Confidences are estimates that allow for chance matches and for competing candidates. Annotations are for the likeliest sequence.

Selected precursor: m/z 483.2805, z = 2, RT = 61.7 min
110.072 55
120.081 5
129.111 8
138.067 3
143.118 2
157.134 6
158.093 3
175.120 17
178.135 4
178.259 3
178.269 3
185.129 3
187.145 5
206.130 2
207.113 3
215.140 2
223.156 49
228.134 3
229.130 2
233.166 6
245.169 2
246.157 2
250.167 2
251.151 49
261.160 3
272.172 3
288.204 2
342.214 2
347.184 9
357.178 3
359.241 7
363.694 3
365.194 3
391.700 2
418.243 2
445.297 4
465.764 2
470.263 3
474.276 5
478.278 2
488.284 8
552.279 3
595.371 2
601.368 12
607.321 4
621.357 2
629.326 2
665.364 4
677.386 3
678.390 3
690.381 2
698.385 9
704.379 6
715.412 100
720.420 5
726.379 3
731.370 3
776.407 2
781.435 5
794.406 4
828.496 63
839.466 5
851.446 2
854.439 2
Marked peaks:
immonium H: 110.072
internal LA-CO: 157.134
y1-NH3: 158.093
y1: 175.120
internal LA: 185.129
a2: 223.156
internal LN: 228.134
y2-NH3: 229.130
y2: 246.157
b2: 251.151
y3-NH3: 342.214
b3-H2O: 347.184
internal NIE: 357.178
y3: 359.241
b3: 365.194
internal LNIE: 470.263
parent-H2O++: 474.276
b4: 478.278
y4: 488.284
y5: 601.368
b5: 607.321
y6-NH3: 698.385
y6: 715.412
y7: 828.496
Matches:
  HLNIELAR (0.99)
PTMs: none
Monoisotopic mass: 964.5454 Da
Precursor error: +1.1 ppm
Bond coverage: 7 of 7
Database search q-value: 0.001
Source protein: Dehydrogenase protein (RHE_CH00359, Q2KDA5)
Species: Rhizobium etli
Cleavage: one end was not made by the enzyme
Residues the ladder does not order: none

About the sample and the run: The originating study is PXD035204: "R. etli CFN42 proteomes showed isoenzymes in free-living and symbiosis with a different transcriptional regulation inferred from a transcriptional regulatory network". In terms of species, the sample is from Rhizobium etli CFN 42. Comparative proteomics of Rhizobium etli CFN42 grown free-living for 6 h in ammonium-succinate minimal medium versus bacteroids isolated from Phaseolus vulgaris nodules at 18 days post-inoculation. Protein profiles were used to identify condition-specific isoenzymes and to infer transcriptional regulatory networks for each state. Recorded for this sample: strain: CFN42; material: free-living cells; setting: free-living culture; time: 6 h growth; medium: minimal medium with ammonium chloride and succinate. Proteolysis: trypsin. Fragmentation by HCD; spectra measured on LTQ.